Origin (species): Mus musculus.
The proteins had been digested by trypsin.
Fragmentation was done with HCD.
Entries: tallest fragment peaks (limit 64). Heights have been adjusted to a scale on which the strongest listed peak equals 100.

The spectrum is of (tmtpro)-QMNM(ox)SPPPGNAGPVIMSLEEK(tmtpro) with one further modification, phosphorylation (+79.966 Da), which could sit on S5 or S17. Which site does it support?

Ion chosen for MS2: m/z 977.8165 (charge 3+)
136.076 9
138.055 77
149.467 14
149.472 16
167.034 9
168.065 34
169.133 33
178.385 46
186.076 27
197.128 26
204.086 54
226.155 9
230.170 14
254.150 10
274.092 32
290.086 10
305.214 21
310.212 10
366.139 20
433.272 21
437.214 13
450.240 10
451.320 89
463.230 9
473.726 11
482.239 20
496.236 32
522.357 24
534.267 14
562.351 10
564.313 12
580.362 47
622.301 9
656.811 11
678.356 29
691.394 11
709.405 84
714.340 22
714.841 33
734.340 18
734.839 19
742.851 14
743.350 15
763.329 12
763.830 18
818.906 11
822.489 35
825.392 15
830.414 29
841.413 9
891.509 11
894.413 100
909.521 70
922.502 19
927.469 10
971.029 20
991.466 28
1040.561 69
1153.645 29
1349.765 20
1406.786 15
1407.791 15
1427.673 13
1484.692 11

S5, not S17, is consistent with y5 at 909.521, y6 at 1040.561 and y7 at 1153.645. S5 is the site: (tmtpro)-QMNM(ox)S(ph)PPPGNAGPVIMSLEEK(tmtpro).

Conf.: firm, 99%
Fragment assignments:
| m/z | ion |
|---|---|
| 894.413 | b5-H3PO4 |
| 451.320 | y1 |
| 709.405 | y3 |
| 909.521 | y5 |
| 1040.561 | y6 |
| 580.362 | y2 |
| 822.489 | y4 |
| 169.133 | internal-PV-CO |
| 1153.645 | y7 |
| 678.356 | b3 |
| 991.466 | b6-H3PO4 |
| 197.128 | internal-PV |
| 433.272 | b1 |
| 305.214 | cleaved tag |
| 1349.765 | y9 |
| 1407.791 | y10 M+1 |
| 1406.786 | y10 |
| 825.392 | b4 |
| 534.267 | internal-PPPGNA |
| 437.214 | internal-PPGNA |
| 1427.673 | b11-H3PO4 |
| 564.313 | b2 |
| 691.394 | y3-H2O |
| 1484.692 | b12-H3PO4 |
| 891.509 | y5-H2O |
| 254.150 | internal-GPV |
| 310.212 | internal-PVI |
| 562.351 | y2-H2O |
| 463.230 | internal-PPPGN |